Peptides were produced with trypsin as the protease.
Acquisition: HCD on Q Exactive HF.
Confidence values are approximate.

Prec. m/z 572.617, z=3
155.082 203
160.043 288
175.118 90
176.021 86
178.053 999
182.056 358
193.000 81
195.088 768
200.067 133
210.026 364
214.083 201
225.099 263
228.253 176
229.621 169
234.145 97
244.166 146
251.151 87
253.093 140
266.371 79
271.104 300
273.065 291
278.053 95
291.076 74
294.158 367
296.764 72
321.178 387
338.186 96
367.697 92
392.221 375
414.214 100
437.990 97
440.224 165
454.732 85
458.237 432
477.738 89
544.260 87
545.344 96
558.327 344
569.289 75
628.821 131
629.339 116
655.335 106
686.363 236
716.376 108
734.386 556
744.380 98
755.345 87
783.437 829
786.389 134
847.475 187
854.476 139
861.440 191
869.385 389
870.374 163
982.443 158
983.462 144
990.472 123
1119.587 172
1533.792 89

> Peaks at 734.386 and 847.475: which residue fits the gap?
Taking the difference yields 113.089, in agreement with leucine or isoleucine (L/I), residue mass 113.084.

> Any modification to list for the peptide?
No, none.

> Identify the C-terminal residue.
Lysine (K)

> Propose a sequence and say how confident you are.
GSSLDHSANLYLHSSK
Confidence in the match: near certain
Other possibilities: none in contention

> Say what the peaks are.
234.145: y2
321.178: y3
458.237: y4
229.621: y4 2+
734.386: y6
367.697: y6 2+
847.475: y7
1119.587: y10
628.821: y11 2+
786.389: y14 2+
755.345: b8
869.385: b9
982.443: b10
440.224: y4-H2O
716.376: y6-H2O
214.083: b3-H2O
338.186: internal LHS
414.214: internal YLH

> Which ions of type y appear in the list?
y2, y3, y4, y6, y7, y10, y11 and y14.

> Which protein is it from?
Apolipophorins (LOC112453878, A0A6J1PMU0, Temnothorax curvispinosus), residues 2116 to 2131; number of other genes with the same peptide: 1.